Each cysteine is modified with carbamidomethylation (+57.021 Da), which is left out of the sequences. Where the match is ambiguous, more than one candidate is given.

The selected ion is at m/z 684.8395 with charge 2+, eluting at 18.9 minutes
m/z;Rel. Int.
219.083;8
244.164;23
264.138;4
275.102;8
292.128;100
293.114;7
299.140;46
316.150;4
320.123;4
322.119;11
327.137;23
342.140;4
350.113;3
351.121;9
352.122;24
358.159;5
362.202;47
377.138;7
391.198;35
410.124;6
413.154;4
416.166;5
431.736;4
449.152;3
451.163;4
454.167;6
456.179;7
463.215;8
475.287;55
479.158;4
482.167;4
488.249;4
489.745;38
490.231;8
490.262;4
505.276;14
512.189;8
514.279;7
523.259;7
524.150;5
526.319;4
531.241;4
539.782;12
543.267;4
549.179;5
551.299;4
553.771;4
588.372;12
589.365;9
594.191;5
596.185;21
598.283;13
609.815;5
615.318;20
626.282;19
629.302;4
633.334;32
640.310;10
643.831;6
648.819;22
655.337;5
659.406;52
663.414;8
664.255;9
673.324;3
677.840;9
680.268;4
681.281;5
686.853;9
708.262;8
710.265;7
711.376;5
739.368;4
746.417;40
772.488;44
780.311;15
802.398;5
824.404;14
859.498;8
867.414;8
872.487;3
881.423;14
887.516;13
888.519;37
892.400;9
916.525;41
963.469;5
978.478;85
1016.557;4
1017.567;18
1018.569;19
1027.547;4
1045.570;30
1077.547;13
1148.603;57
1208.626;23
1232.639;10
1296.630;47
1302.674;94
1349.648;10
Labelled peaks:
523.259  y4
824.404  y7 +GML
881.423  y8 +G
978.478  y9 +P
489.745  y9^2
1077.547  y10 +V
292.128  b2 +YQ
391.198  b3 +V
488.249  b4 +P
275.102  b2-NH3
Match: YQVPGGMLSNFR (fairly confident, 90%)
Modified residues: none | Mass error: -0.8 ppm | Explained intensity: 20% | Cleavages seen: 5 of 11 | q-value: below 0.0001 | Taxon: Akkermansia muciniphila | Residues the ladder does not order: Y1-Q2, G6-L8, S9-R12
Probably co-isolated: AMM(ox)EDIAILTGGK [z=2] - y4 362.202, y5 475.287, b4 479.158, y6 588.372, b5 594.191, y7 659.406, y8 772.488, y9 887.516, y10 1016.557

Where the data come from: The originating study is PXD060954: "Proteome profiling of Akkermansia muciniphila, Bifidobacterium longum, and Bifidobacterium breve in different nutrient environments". Sampled organism(s): Akkermansia muciniphila ATCC BAA-835. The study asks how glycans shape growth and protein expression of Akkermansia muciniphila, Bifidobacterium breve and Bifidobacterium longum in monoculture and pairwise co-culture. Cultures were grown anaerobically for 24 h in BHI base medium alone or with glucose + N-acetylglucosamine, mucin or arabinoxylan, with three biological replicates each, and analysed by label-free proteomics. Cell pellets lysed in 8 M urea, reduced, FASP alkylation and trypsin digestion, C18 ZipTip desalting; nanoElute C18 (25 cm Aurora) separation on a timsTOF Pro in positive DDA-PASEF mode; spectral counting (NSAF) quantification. Recorded for this sample: strain: ATCC BAA-835; treatment: monoculture; medium: BHI base medium; material: cell pellet; time: 24 h. Proteins were digested with trypsin. The peptides were measured on timsTOF Pro.